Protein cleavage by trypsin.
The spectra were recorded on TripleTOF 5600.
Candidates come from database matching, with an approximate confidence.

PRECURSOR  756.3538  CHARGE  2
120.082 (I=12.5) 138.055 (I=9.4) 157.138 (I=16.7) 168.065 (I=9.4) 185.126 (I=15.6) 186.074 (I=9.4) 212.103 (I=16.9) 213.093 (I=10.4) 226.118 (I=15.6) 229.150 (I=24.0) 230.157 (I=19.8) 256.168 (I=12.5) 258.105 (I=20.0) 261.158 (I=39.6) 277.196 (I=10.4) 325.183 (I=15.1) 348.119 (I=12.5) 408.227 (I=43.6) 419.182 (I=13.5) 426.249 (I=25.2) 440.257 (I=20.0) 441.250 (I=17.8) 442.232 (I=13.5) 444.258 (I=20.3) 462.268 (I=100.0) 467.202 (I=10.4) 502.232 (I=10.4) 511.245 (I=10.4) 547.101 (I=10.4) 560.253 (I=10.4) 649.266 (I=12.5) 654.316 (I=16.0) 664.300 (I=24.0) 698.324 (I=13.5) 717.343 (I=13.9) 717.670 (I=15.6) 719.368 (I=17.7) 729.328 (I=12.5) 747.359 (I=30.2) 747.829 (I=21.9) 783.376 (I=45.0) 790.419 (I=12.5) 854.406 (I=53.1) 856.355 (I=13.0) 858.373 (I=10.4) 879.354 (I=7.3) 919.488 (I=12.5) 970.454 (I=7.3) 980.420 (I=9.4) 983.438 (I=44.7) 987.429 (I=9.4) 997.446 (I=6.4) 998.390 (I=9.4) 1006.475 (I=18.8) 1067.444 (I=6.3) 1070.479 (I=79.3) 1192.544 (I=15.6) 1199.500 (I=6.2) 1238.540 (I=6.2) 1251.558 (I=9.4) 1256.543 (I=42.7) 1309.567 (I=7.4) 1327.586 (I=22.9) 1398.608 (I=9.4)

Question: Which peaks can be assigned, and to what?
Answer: 261.158 -> y(2) | 408.227 -> y(3) | 654.316 -> y(5) | 783.376 -> y(6) | 854.406 -> y(7) | 983.438 -> y(8) | 1070.479 -> y(9) | 1256.543 -> y(11) | 1327.586 -> y(12) | 664.300 -> y(12)^2 | 1398.608 -> y(13) | 185.126 -> b(2) | 256.168 -> b(3) | 442.232 -> b(5) | 729.328 -> b(8) | 858.373 -> b(9) | 1251.558 -> b(12) | 719.368 -> y(6)-CH4SO | 1192.544 -> y(11)-CH4SO | 1238.540 -> y(11)-H2O | 1309.567 -> y(12)-H2O | 511.245 -> b(6)-H2O | 747.359 -> precursor-H2O^2 | 747.829 -> precursor-NH3^2 | 348.119 -> internal-AEM[+15.9949] | 120.082 -> imm(F)

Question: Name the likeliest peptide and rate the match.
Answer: LAAGESEAEM[+15.9949]VFNK
Posterior probability: 0.99
Competing matches: -